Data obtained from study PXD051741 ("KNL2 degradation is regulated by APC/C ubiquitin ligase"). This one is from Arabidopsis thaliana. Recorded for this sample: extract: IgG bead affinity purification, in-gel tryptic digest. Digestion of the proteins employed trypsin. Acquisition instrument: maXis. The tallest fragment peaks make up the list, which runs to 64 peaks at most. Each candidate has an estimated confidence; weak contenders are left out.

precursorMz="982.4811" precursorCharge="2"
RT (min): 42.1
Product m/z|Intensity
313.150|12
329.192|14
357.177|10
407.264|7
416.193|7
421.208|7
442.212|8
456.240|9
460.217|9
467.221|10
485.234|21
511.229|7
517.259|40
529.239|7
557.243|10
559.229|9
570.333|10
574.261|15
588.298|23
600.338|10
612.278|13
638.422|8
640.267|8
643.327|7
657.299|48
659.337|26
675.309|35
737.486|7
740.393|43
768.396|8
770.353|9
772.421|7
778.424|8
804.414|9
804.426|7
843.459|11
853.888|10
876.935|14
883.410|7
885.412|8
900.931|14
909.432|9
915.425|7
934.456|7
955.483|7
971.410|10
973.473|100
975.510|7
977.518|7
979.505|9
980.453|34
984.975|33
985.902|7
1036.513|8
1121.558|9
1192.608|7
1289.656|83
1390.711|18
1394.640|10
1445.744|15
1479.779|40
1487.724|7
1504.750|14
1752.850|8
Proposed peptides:
1) PNTFNTPGVEEHAYFLK	99%
Error: +0.0 ppm | Matched intensity: 48% | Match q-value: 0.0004
Fragment matches: 313.150 (b(3)); 407.264 (y(3)); 442.212 (b(4)-H2O); 460.217 (b(4)); 557.243 (b(5)-NH3); 570.333 (y(4)); 574.261 (b(5)); 588.298 (y(10)-NH3++); 657.299 (b(6)-H2O); 675.309 (b(6)); 770.353 (b(14)-H2O++); 778.424 (y(6)); 876.935 (y(15)++); 900.931 (b(16)-NH3++); 909.432 (b(16)++); 973.473 (prec-H2O++); 1036.513 (y(8)); 1192.608 (y(10)); 1289.656 (y(11)); 1390.711 (y(12)); 1394.640 (b(13)); 1487.724 (y(13)-NH3); 1504.750 (y(13)); 1752.850 (y(15))